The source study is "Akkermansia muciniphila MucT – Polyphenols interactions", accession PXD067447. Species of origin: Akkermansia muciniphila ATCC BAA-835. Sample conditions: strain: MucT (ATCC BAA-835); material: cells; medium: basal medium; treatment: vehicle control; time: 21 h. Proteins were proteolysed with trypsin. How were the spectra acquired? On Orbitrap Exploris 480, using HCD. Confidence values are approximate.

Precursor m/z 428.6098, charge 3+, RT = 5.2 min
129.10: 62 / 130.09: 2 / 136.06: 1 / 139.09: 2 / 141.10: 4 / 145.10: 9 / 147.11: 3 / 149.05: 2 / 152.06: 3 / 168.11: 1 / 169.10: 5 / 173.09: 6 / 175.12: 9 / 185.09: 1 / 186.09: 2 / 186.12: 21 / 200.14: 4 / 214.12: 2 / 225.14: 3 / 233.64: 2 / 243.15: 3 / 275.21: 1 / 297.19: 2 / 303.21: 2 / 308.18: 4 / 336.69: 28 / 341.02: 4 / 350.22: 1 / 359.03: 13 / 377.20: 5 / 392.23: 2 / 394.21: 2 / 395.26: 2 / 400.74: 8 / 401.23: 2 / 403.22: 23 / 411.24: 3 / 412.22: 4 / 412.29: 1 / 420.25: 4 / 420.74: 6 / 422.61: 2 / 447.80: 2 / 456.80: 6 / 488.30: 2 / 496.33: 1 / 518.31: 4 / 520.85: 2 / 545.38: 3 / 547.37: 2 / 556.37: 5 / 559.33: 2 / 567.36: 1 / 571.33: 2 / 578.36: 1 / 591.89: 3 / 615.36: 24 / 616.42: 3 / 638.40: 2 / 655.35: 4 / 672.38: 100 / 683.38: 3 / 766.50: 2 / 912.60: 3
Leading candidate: TAAKPAKAAAKKK (probable)
Mods: none; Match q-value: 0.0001; Precursor neutral mass: 1282.808 Da; Stretches of unproven order: P5-K7, A9-K11
Fragment assignments: 129.10 [y1-H2O], 145.10 [a2], 456.80 [y9++], 173.09 [b2], 556.37 [y11++], 912.60 [y9], 616.42 [y6], 591.89 [y12++], 545.38 [y5], 147.11 [y1], 422.61 [parent-H2O+++], 130.09 [y1-NH3], 520.85 [y10++], 275.21 [y2]
Probably co-isolated: GKGPSQKR (2+, m/z 429.25): 175.12 [y1], 186.12 [b2], 243.15 [b3], 303.21 [y2], 518.31 [y4], 615.36 [y5], 672.38 [y6], 683.38 [b7]